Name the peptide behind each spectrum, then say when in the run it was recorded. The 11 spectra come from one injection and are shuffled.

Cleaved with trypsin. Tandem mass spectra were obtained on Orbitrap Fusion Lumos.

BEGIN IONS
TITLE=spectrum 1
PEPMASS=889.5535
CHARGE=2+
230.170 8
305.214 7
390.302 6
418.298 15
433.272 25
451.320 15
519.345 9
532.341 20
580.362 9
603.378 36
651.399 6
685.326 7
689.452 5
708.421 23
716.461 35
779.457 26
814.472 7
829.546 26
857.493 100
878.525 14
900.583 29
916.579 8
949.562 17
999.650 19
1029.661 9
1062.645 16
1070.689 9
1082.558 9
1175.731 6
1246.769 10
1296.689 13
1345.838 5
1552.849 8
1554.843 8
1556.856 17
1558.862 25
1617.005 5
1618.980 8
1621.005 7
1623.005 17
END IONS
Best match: (+304.21)-QVAILAVAGAEK(+304.21)
Assignment confidence: confident, 99%
What each peak is: 305.214 cleaved tag, 433.272 b1, 451.320 y1, 532.341 b2, 580.362 y2, 603.378 b3, 651.399 y3, 708.421 y4, 716.461 b4, 779.457 y5, 829.546 b5, 878.525 y6, 900.583 b6, 949.562 y7, 999.650 b7, 1062.645 y8, 1070.689 b8, 1175.731 y9, 1246.769 y10, 1345.838 y11
Elution time: 75.7 minutes

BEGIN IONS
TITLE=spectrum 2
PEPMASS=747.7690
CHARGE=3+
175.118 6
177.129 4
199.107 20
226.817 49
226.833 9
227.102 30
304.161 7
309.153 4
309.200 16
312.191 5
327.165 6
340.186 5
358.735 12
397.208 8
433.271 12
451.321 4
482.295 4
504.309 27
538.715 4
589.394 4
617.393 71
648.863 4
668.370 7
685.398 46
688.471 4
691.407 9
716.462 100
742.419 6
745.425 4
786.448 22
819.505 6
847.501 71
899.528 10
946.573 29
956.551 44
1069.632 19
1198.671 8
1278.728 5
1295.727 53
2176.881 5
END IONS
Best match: (+304.21)-QALVMVPEIGLTPQTIAR
Assignment confidence: confident, 99%
What each peak is: 175.118 y1, 199.107 int(TP), 227.102 int(PE), 309.153 int(TPQ-18), 312.191 int(LTP), 327.165 int(TPQ), 340.186 int(PEI), 397.208 int(PEIG), 433.271 b1, 504.309 b2, 589.394 a3, 617.393 b3, 668.370 y6-17, 685.398 y6, 688.471 a4, 716.462 b4, 786.448 y7, 819.505 a5, 847.501 b5, 899.528 y8, 946.573 b6, 956.551 y9, 1069.632 y10, 1198.671 y11, 1295.727 y12
Elution time: 86.2 minutes

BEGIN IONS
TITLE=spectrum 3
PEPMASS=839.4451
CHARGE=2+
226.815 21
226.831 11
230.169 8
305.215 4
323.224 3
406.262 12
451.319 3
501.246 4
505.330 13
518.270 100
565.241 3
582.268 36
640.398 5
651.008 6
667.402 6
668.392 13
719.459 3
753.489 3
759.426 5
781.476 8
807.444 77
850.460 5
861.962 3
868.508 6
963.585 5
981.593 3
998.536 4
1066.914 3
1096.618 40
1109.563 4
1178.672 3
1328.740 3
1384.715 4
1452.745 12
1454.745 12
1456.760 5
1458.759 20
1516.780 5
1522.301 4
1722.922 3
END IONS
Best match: (+304.21)-TVYLSLDPYM(+15.99)R
Assignment confidence: confident, 99%
What each peak is: 305.215 cleaved tag, 406.262 b1, 505.330 b2, 518.270 y4-64, 565.241 y4-17, 582.268 y4, 640.398 a3, 668.392 b3, 781.476 b4, 807.444 precursor-64^2, 868.508 b5, 963.585 b6-18, 981.593 b6, 1096.618 b7, 1109.563 y9-64
Elution time: 75.3 minutes

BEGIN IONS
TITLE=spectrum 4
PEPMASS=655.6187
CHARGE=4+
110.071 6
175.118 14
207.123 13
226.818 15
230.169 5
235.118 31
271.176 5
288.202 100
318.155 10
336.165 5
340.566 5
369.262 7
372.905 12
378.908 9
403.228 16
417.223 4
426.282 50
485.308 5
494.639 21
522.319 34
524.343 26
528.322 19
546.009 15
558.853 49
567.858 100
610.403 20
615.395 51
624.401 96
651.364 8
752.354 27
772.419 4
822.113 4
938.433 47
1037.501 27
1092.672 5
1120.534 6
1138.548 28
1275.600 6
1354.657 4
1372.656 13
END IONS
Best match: (+304.21)-K(+304.21)NPVSIPHTVWYADDIR
Assignment confidence: confident, 99%
What each peak is: 110.071 imm(H), 175.118 y1, 207.123 int(PH-28), 235.118 int(PH), 271.176 y2-17, 288.202 y2, 318.155 int(PHT-18), 336.165 int(PHT), 369.262 b1^2, 403.228 y3, 426.282 b2^2, 494.639 b8^3, 524.343 b4^2, 528.322 b9^3, 558.853 b5-18^2, 567.858 b5^2, 615.395 b6-18^2, 624.401 b6^2, 651.364 precursor-17^4, 752.354 y6, 938.433 y7, 1037.501 y8, 1120.534 y9-18, 1138.548 y9, 1275.600 y10, 1354.657 y11-18, 1372.656 y11
Elution time: 68.6 minutes

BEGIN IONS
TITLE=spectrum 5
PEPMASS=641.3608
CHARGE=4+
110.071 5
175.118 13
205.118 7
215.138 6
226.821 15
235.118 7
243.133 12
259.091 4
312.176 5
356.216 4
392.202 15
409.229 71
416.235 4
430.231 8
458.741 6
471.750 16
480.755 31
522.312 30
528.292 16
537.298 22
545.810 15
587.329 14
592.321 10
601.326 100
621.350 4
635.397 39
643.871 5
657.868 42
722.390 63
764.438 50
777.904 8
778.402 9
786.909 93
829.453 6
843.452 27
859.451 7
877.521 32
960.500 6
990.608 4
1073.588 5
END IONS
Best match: (+304.21)-TTNTHTLQIEEILELLPHR
Assignment confidence: confident, 99%
What each peak is: 110.071 imm(H), 175.118 y1, 205.118 y3^2, 215.138 int(TL), 235.118 int(PH), 243.133 int(IE), 259.091 int(EE), 312.176 y2, 356.216 int(EIL), 392.202 y3-17, 409.229 y3, 430.231 b5^2, 471.750 b6-18^2, 480.755 b6^2, 522.312 y4, 528.292 b7-18^2, 537.298 b7^2, 592.321 b8-18^2, 601.326 b8^2, 621.350 b3, 635.397 y5, 657.868 b9^2, 722.390 b4, 764.438 y6, 777.904 b11-18^2, 778.402 b11-17^2, 786.909 b11^2, 843.452 b12^2, 859.451 b5, 877.521 y7, 960.500 b6, 990.608 y8, 1073.588 b7
Elution time: 87.8 minutes

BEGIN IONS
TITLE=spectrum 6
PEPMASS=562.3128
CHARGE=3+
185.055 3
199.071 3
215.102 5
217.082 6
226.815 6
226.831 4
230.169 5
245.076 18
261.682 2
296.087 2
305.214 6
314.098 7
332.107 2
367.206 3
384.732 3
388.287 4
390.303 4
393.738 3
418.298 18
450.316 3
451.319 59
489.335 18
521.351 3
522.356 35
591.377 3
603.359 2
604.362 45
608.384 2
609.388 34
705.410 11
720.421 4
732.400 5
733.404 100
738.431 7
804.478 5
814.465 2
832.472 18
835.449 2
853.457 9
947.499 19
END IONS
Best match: (+304.21)-LADEVDESAK(+304.21)
Assignment confidence: confident, 99%
What each peak is: 199.071 int(ES-18), 215.102 int(VD), 217.082 int(ES), 245.076 int(DE), 261.682 y2^2, 305.214 cleaved tag, 314.098 int(DES-18), 332.107 int(DES), 390.303 a1, 418.298 b1, 451.319 y1, 489.335 b2, 522.356 y2, 591.377 y3-18, 604.362 b3, 609.388 y3, 705.410 a4, 720.421 y4-18, 733.404 b4, 738.431 y4, 804.478 a5, 814.465 b5-18, 832.472 b5, 835.449 y5-18, 853.457 y5, 947.499 b6
Elution time: 55.5 minutes

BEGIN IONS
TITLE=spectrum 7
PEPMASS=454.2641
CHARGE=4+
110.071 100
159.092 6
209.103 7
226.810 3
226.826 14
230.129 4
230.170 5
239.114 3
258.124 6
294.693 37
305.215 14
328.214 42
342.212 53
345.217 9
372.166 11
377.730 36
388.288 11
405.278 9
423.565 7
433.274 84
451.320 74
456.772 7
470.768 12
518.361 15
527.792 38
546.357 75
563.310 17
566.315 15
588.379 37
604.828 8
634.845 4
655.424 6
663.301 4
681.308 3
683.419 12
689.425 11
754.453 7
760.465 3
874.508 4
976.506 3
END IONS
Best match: (+304.21)-QLHAWNATHK(+304.21)
Assignment confidence: confident, 99%
What each peak is: 110.071 imm(H), 159.092 imm(W), 209.103 int(HA), 230.129 int(AW-28), 239.114 int(TH), 258.124 int(AW), 294.693 y2^2, 305.215 cleaved tag, 342.212 b3^2, 345.217 y3^2, 372.166 int(AWN), 377.730 b4^2, 405.278 a1, 423.565 y8^3, 433.274 b1, 451.320 y1, 470.768 b5^2, 518.361 a2, 527.792 b6^2, 546.357 b2, 563.310 b7^2, 566.315 y7^2, 588.379 y2, 604.828 b8-18^2, 634.845 y8^2, 655.424 a3, 683.419 b3, 689.425 y3, 754.453 b4, 760.465 y4, 874.508 y5
Elution time: 44.4 minutes

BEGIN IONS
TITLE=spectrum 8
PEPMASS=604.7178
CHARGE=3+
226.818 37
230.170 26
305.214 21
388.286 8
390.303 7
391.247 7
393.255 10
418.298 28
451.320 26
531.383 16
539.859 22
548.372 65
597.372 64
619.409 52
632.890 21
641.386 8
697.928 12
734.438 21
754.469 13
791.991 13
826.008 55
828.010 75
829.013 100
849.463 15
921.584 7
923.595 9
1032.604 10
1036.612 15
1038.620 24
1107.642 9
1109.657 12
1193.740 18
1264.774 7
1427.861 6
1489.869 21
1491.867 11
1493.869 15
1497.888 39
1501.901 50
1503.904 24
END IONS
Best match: (+304.21)-LLK(+304.21)DDAPK(+304.21)
Assignment confidence: confident, 99%
What each peak is: 305.214 cleaved tag, 390.303 a1, 418.298 b1, 451.320 y1, 531.383 b2, 539.859 b4^2, 548.372 y2, 597.372 b5^2, 619.409 y3, 632.890 b6^2, 641.386 y6^2, 697.928 y7^2, 734.438 y4, 849.463 y5, 1193.740 b5, 1264.774 b6
Elution time: 57.8 minutes

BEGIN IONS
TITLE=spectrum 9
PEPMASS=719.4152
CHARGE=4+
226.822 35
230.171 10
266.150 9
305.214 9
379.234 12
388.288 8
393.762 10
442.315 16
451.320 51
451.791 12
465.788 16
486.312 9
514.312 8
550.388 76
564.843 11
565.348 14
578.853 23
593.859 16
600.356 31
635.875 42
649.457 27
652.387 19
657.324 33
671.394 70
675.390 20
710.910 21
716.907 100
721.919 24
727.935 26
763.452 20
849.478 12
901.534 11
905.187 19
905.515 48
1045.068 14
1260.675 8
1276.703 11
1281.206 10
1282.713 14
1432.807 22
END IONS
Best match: (+304.21)-K(+304.21)AYGQFEPPALYDHVVK(+304.21)
Assignment confidence: confident, 99%
What each peak is: 266.150 int(PPA), 305.214 cleaved tag, 379.234 int(PPAL), 393.762 y4^2, 451.320 y1, 486.312 b3^2, 550.388 y2, 578.853 b5^2, 649.457 y3, 652.387 b6^2, 657.324 int(PPALYD), 716.907 b7^2, 721.919 y10^2, 849.478 b10^2, 901.534 y5, 1045.068 b13^2, 1432.807 b7
Elution time: 70.3 minutes

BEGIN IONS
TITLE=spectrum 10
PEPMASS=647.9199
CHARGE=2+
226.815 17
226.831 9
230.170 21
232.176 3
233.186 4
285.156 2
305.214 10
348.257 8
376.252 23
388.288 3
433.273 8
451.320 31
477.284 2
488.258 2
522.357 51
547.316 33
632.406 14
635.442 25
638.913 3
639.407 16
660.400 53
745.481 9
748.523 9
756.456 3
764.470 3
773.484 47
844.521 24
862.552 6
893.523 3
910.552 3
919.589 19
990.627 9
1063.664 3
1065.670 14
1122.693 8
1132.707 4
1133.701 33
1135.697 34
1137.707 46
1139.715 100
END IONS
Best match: (+304.21)-AGNLIAK(+304.21)
Assignment confidence: confident, 99%
What each peak is: 285.156 int(GNL), 305.214 cleaved tag, 348.257 a1, 376.252 b1, 433.273 b2, 451.320 y1, 522.357 y2, 547.316 b3, 632.406 a4, 635.442 y3, 638.913 precursor-18^2, 639.407 precursor-17^2, 660.400 b4, 748.523 y4, 756.456 b5-17, 773.484 b5, 844.521 b6, 919.589 y6
Elution time: 56.6 minutes

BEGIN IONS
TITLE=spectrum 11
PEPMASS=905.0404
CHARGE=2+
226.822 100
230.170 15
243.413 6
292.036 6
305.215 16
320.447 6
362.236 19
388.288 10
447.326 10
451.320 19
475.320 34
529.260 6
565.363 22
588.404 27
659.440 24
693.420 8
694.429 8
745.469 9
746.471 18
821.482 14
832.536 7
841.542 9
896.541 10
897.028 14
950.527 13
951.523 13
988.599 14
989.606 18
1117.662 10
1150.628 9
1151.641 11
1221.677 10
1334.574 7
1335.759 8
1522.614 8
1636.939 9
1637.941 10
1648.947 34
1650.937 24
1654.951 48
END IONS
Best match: (+304.21)-GILASIEQQNK(+304.21)
Assignment confidence: confident, 99%
What each peak is: 305.215 cleaved tag, 362.236 b1, 447.326 a2, 451.320 y1, 475.320 b2, 565.363 y2, 588.404 b3, 659.440 b4, 693.420 y3, 746.471 b5, 821.482 y4, 841.542 b6-18, 950.527 y5, 951.523 y5+i, 988.599 b7, 1150.628 y7, 1151.641 y7+i, 1221.677 y8
Elution time: 72.5 minutes